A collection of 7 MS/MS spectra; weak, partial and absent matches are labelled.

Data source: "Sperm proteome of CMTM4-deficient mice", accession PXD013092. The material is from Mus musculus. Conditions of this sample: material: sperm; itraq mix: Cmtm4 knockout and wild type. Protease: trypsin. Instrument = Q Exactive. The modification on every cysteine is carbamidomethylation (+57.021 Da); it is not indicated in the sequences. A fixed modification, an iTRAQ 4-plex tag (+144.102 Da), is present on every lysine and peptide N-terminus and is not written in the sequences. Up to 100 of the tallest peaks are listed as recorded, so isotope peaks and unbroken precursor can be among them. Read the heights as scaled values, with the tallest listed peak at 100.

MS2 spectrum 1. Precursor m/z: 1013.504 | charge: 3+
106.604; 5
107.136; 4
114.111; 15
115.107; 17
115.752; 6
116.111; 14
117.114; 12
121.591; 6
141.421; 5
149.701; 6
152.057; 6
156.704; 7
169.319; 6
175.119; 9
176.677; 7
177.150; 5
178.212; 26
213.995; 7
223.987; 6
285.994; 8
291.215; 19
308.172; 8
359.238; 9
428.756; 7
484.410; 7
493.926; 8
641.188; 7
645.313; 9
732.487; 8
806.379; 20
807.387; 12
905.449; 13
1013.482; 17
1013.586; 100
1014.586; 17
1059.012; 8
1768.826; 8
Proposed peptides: no peptide assigned

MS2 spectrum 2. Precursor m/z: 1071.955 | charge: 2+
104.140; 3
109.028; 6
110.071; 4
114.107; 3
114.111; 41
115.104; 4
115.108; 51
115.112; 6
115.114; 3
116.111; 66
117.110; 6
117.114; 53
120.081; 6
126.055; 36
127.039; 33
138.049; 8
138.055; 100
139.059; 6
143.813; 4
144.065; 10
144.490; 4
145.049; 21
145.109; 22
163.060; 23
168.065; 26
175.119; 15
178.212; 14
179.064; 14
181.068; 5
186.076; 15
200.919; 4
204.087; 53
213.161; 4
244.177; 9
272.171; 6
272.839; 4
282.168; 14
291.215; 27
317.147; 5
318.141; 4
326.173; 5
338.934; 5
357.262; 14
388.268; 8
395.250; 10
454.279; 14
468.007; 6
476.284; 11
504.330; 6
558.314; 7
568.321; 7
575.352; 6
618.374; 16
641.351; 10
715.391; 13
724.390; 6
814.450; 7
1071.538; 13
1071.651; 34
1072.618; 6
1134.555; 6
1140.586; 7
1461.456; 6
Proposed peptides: no reliable match

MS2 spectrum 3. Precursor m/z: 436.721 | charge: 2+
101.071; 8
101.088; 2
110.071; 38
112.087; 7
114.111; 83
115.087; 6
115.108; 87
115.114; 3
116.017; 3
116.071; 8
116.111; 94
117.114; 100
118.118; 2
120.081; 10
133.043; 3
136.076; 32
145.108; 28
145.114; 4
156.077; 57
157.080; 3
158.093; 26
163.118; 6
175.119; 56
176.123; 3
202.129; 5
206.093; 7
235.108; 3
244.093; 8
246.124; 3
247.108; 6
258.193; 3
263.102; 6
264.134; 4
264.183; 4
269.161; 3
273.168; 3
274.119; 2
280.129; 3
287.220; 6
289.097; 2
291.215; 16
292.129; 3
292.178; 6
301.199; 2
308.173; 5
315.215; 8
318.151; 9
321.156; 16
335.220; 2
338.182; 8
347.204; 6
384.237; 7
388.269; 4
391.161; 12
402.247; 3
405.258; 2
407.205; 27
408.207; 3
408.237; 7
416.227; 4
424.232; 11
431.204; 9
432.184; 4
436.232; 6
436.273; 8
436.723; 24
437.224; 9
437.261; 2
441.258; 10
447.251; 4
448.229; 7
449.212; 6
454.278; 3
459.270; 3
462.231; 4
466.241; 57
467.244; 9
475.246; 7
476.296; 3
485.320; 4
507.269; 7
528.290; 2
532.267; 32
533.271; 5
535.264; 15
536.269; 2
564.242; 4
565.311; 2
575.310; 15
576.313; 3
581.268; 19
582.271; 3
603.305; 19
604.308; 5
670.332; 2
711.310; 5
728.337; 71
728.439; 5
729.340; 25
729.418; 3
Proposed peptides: unidentified

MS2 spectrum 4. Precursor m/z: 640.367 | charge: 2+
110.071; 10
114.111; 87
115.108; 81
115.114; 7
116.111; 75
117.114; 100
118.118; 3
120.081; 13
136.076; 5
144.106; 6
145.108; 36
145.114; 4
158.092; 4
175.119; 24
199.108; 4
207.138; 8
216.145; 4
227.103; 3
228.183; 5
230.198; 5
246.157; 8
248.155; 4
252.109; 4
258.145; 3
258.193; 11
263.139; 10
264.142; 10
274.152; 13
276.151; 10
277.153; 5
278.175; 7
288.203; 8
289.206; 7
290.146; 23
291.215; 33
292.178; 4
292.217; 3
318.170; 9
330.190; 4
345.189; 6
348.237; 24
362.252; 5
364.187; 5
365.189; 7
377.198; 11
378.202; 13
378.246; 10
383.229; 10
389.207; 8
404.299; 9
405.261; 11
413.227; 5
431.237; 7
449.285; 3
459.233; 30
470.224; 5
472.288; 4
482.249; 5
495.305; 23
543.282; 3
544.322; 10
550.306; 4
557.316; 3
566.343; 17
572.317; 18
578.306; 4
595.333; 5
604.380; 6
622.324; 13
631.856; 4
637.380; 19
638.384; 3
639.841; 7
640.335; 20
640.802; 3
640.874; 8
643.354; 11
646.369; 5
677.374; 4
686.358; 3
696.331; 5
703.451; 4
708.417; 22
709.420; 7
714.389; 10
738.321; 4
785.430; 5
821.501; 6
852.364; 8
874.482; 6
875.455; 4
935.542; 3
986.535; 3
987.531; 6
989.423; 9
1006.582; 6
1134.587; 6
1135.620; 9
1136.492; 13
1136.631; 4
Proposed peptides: not identified

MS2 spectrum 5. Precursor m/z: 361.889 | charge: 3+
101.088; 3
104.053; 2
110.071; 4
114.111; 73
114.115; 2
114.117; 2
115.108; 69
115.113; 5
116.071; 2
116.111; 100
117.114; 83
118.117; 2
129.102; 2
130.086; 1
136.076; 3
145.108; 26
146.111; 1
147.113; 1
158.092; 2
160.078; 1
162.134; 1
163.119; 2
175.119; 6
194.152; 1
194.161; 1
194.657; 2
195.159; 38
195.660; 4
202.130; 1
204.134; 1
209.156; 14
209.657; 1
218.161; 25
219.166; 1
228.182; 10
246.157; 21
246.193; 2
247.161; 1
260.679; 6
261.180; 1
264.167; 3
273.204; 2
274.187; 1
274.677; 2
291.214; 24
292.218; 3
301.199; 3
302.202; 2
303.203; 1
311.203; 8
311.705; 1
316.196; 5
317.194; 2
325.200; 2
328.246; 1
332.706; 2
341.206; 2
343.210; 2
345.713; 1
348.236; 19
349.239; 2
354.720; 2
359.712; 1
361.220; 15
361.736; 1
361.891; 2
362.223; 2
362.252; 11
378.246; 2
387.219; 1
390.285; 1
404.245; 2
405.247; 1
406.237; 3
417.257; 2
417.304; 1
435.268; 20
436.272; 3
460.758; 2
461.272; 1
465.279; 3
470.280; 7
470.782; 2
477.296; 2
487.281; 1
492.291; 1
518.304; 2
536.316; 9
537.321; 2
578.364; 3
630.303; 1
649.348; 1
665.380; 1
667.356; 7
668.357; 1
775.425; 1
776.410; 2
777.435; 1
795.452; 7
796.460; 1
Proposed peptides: not identified

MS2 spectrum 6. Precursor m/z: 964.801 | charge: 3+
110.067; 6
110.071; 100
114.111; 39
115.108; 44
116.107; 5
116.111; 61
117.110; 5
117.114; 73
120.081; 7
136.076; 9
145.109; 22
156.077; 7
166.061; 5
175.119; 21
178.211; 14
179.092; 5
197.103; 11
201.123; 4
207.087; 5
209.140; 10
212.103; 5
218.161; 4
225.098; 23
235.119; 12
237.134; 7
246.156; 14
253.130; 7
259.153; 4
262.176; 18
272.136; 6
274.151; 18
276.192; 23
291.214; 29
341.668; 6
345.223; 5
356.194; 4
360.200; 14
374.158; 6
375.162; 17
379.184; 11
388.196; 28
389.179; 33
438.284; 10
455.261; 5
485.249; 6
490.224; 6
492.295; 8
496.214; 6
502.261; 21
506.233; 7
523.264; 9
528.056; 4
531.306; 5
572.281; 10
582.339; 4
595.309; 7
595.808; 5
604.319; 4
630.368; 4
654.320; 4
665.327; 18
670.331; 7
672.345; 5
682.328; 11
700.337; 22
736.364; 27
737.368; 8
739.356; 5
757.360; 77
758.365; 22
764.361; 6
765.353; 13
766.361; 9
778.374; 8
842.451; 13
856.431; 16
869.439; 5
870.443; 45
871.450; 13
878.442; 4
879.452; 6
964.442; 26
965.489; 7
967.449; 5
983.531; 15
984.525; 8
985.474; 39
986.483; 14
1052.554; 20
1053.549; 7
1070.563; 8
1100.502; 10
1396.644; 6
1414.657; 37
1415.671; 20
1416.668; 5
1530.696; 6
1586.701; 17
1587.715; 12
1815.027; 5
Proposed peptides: not identified

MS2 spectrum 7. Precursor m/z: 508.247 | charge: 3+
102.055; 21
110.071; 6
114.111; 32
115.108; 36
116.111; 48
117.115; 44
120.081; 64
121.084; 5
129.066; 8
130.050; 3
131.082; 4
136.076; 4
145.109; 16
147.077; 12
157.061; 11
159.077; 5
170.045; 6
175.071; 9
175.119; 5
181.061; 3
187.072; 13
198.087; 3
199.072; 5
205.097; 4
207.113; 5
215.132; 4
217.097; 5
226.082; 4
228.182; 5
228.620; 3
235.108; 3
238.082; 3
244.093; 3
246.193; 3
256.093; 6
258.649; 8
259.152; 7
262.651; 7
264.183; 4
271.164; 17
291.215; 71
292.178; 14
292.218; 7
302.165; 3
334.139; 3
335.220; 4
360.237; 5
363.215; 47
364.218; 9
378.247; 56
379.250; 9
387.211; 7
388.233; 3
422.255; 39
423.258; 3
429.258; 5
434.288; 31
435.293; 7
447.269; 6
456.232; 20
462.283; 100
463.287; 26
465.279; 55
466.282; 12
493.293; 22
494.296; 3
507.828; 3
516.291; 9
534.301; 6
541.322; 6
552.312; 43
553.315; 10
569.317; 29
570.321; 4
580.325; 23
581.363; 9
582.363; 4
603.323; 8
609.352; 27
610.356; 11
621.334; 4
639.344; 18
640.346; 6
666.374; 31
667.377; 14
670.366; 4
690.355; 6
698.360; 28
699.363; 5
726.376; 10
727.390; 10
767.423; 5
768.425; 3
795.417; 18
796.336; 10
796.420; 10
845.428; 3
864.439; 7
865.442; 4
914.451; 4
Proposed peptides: no reliable match